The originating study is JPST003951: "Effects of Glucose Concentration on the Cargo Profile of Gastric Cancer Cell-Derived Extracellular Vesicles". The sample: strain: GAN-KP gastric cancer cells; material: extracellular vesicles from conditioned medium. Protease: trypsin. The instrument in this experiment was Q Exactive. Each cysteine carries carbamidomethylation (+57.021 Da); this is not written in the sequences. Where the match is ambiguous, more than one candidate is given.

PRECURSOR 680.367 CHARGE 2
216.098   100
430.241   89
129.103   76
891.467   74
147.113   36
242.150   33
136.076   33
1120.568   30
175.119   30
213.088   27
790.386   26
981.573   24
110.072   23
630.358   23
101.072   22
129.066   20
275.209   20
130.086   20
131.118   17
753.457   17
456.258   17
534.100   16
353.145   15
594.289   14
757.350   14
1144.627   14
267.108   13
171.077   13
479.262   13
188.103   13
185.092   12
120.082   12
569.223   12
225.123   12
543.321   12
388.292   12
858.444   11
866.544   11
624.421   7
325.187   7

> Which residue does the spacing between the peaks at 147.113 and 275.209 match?
The separation is 128.096, consistent with lysine (K) at residue mass 128.095.

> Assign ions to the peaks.
ion	m/z
y1 +K	147.11
y2 +K	275.21
y3 +I	388.29
y5 +HV	624.42
y6 +E	753.46
y7 +I	866.54
y8 +D	981.57
y9 +Y	1144.63
b2 +TN	216.10
y1-H2O	129.10
y1-NH3	130.09
a2	188.10
int(IEHV)	479.26
immonium H	110.07
immonium Y	136.08

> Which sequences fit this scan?
TNYDIEHVIKK, 0.99

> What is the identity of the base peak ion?
m/z 216.098 is labelled b2, which refers to the first 2 residues (TN), charge 1+.